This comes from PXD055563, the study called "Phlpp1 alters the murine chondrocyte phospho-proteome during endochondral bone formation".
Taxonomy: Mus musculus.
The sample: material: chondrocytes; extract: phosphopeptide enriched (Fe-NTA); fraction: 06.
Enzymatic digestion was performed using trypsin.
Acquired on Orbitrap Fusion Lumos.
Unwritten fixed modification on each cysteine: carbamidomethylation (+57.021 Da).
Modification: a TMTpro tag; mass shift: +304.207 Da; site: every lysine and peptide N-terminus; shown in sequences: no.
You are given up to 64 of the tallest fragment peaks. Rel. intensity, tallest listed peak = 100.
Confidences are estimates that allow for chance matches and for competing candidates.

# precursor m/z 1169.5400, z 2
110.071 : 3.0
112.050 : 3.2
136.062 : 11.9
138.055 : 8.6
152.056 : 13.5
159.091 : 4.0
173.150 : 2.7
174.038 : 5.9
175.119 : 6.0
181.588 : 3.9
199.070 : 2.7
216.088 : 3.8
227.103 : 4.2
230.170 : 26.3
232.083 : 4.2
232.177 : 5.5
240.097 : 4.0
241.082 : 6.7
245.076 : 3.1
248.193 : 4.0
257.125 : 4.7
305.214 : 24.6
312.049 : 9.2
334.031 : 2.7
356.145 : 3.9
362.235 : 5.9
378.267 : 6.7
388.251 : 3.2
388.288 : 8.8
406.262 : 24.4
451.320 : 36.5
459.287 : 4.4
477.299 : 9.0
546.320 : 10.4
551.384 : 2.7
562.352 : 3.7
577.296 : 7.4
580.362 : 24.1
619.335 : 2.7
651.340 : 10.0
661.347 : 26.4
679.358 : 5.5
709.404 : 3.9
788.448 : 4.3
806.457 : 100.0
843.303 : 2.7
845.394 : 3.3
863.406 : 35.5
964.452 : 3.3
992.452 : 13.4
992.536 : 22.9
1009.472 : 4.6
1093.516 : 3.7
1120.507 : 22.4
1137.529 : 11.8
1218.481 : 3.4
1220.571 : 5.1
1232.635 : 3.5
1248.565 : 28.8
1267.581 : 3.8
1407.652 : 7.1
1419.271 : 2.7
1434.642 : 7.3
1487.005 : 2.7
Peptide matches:
1. TASDS(ph)DEQQWPEEK | favoured, 80%
2. TAS(ph)DSDEQQWPEEK | outside chance, 15%
From protein: Sister chromatid cohesion protein PDS5 homolog B (Pds5b, Q4VA53); Location: 1253-1266; Organism: Mus musculus
Peak assignments under the best match: 806.46 [y4]; 451.32 [y1]; 863.41 [b6-H3PO4]; 1248.57 [b9-H3PO4]; 661.35 [b4-H2O]; 305.21 [intact tag]; 406.26 [b1]; 580.36 [y2]; 992.54 [y5]; 1120.51 [b8-H3PO4]; 992.45 [b7-H3PO4]; 546.32 [b3-H2O]; 477.30 [b2]; 1434.64 [b10-H3PO4]; 378.27 [a1]; 679.36 [b4]; 257.13 [internal-QQ]; 459.29 [b2-H2O]; 788.45 [y4-H2O]; 227.10 [internal-PE]; 159.09 [imm W]; 356.15 [internal-PEE]; 709.40 [y3]; 562.35 [y2-H2O]; 1218.48 [b8]; 245.08 [internal-DE]